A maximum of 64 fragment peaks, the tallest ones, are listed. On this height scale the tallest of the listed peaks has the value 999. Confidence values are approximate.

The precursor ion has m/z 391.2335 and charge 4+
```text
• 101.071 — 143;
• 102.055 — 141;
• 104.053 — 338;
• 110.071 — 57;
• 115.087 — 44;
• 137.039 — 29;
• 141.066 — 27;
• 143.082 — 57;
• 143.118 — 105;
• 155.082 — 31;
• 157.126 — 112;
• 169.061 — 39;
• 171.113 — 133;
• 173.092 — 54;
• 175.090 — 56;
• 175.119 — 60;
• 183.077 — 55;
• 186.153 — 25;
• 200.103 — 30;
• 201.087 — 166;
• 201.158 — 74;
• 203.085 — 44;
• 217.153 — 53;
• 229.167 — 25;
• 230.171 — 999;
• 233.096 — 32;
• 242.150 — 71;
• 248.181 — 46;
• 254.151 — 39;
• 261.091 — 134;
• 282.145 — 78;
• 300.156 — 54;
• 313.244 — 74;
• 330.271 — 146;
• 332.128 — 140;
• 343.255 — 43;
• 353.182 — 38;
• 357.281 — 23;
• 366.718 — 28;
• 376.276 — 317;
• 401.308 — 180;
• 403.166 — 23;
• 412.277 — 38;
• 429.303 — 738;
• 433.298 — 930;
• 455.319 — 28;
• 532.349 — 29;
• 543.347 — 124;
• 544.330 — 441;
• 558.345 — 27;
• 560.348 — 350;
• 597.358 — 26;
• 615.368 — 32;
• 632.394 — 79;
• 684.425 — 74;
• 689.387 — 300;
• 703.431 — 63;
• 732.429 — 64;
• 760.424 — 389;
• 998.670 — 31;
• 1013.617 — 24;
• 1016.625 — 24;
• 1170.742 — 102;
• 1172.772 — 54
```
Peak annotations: 230.17 is cleaved tag, 433.30 is y2, 429.30 is b2, 544.33 is y3-17, 760.42 is b5, 560.35 is b3, 104.05 is imm M, 376.28 is y1, 689.39 is b4, 401.31 is a2, 201.09 is internal-EA, 330.27 is a1, 101.07 is imm Q, 102.06 is imm E, 332.13 is internal-AME, 261.09 is internal-ME, 171.11 is internal-AV, 543.35 is y3-18, 143.12 is internal-AV-28, 632.39 is y4, 282.15 is internal-EAV-18, 242.15 is internal-AVA, 732.43 is a5, 703.43 is y5, 143.08 is internal-AA, 175.09 is internal-AM-28, 183.08 is internal-EA-18, 300.16 is internal-EAV, 173.09 is internal-EA-28, 217.15 is y2^2, 203.09 is internal-AM, 115.09 is internal-AA-28, 412.28 is b2-17, 615.37 is y4-17, 233.10 is internal-ME-28, 200.10 is internal-AQ, 532.35 is a3, 403.17 is internal-AMEA
Sequence: K(tmt)AMEAVAAQGK(tmt)
P(correct): 95%
Formula: C62[13C]8H122N16[15N]2O19S; Monoisotopic mass: 1560.9063 Da; Precursor mass error: -0.9 ppm; Intensity explained: 86%; Backbone bonds with an ion: 8 of 10; Observed mass: 1560.905 Da

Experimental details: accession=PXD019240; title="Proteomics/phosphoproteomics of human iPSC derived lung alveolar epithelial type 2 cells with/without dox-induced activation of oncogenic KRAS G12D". The sample under study is from Homo sapiens. Experimental condition: strain: iPSC line with NKX2-1 GFP and SFTPC tdTomato reporters; material: iPSC-derived alveolar epithelial type 2 cells; genotype: doxycycline-inducible KRAS G12D in AAVS1; extract: whole proteome; tmt mix: doxycycline vs vehicle. Protease: trypsin. The instrument in this experiment was Q Exactive HF-X. Where isotope peaks gave a fragment's charge, it was converted to its singly charged m/z.